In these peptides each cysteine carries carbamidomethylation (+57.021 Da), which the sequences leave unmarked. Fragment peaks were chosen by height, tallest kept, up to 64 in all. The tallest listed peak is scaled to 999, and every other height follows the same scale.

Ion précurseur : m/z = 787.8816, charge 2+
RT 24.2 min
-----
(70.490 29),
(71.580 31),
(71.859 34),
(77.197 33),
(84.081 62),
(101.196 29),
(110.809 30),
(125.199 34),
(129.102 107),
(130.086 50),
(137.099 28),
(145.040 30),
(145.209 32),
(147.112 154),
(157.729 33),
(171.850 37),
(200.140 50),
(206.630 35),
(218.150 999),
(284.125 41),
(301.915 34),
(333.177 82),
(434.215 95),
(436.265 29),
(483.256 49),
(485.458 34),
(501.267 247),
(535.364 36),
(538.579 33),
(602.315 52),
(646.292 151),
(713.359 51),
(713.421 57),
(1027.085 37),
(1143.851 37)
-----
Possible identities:
- YNRPDAGAQTPADAK [0.99]
Precursor error: +0.1 ppm
Matched intensity: 74%
Cleavages seen: 7 of 14
Observed mass: 1573.749 Da
Cleavage: one end was not made by the enzyme
Residues whose order the peaks leave open: Y1-R3, P4-D5, A6-Q9, P11-A12
Peak annotations: y1 +K 147.11, y2 +A 218.15, y3 +D 333.18, y5 +PA 501.27, y6 +T 602.32, b3 +YNR 434.22, b5 +PD 646.29, y1-H2O 129.10, y1-NH3 130.09, y2-H2O 200.14, y5-H2O 483.26, int PDA 284.13, K-NH3 immonium 84.08

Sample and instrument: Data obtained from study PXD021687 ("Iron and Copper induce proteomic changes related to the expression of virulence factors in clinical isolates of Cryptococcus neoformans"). Taxonomy: Cryptococcus neoformans VNI. Proteolysis was carried out with trypsin. The mass spectrometer used for acquisition was Q Exactive HF.